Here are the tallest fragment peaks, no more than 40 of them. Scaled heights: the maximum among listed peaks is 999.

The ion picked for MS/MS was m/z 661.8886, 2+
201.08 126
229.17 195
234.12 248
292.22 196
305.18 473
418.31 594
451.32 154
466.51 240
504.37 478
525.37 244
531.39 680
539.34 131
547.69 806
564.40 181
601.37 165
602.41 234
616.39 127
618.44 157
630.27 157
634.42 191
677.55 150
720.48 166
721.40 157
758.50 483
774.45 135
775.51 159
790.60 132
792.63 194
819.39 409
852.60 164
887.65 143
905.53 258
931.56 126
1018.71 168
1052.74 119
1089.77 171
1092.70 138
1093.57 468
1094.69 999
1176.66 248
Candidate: DLKPE[Dehydrated]NLLLASK (favoured, 75%)
Precursor neutral mass: 1321.763 Da
Ions assigned: 234.12 (y2); 305.18 (y3); 418.31 (y4); 531.39 (y5); 758.50 (y7); 1094.69 (y10); 547.69 (y10 2+); 229.17 (b2); 905.53 (b8); 1018.71 (b9); 1089.77 (b10); 1176.66 (b11); 852.60 (y8-NH3); 774.45 (b7-H2O); 775.51 (b7-NH3); 201.08 (a2)

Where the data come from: The study covers Mus musculus and Rattus norvegicus. Sample details: material: brain membrane fraction; treatment: affinity purification with anti-NRX1-3; method: Orbitrap Elite, CID top10. Protein cleavage by trypsin. Fragment tolerance: 0.5 m/z.